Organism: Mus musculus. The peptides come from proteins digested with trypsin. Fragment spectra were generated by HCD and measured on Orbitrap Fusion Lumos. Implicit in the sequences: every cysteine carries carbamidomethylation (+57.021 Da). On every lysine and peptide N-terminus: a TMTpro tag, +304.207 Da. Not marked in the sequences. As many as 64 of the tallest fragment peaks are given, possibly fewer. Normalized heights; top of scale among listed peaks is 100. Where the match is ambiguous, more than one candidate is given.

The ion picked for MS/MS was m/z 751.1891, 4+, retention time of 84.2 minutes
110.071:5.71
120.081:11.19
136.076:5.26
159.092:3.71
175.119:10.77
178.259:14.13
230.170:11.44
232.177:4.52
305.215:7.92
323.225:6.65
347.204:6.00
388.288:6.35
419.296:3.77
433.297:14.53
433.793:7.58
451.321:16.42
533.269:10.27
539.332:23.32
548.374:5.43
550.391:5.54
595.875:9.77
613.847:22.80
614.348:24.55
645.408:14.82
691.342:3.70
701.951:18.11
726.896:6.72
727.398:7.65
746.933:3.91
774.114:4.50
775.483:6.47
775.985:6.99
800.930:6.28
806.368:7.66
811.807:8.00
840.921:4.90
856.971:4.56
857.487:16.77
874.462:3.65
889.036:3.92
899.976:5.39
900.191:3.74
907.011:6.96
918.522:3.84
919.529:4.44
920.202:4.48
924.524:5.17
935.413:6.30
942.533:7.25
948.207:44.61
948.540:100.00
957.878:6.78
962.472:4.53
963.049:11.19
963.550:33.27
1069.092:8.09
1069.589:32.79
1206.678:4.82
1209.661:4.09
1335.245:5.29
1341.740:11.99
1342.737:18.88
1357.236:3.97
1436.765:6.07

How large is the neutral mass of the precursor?
Subtract 1.00728 from the m/z and multiply the result by 4: 3000.727 Da.

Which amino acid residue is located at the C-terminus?
Residue: arginine (R).

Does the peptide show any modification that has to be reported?
Modifications to report: none.

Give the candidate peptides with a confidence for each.
QKPDIVLFPEPVRVLEGETAR [almost certain]

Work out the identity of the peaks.
imm. F at 120.081, y1 at 175.119, cleaved tag at 305.215, y3 at 347.204, y5 at 533.269, b4 2+ at 539.332, b5 2+ at 595.875, y11 2+ at 613.847, y11 2+ 13C at 614.348, b6 2+ at 645.408, b7 2+ at 701.951, y13 2+ at 726.896, y13 2+ 13C at 727.398, precursor-NH3 4+ at 746.933, b8 2+ at 775.483, b8 2+ 13C at 775.985, y15 2+ at 856.971, y8 at 874.462, b19 3+ at 919.529, y17 2+ at 963.049, y19 2+ at 1069.092, y11-NH3 at 1209.661

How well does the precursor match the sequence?
The m/z calculates to 751.1887, so the error is +0.5 ppm.

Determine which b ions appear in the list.
b4, b5, b6, b7, b8 and b19.

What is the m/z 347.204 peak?
m/z: 347.204 | Ion: y3 | Description: the last 3 residues (TAR), charge 1+